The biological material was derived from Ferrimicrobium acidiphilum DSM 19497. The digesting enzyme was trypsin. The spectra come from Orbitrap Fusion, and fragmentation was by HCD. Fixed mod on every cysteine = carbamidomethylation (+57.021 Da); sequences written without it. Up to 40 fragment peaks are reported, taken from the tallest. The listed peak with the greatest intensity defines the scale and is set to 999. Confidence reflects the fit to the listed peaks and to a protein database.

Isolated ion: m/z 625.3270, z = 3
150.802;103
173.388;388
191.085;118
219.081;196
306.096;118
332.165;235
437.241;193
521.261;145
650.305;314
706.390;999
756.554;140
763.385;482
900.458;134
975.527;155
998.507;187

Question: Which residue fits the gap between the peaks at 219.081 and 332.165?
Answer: The distance between the peaks is 113.084, which fits the residue mass of leucine or isoleucine (L/I), 113.084.

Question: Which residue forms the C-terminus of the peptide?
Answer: Lysine [K].

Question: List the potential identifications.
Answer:
  SMLMPPIEVLLEETGSK (99%)

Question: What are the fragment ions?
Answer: [(191.085, "a2+"), (219.081, "b2+"), (332.165, "b3+"), (437.241, "int(PPIE)"), (521.261, "y5+"), (650.305, "y6+"), (706.390, "y13++"), (763.385, "y7+"), (975.527, "y9+"), (998.507, "b9+")]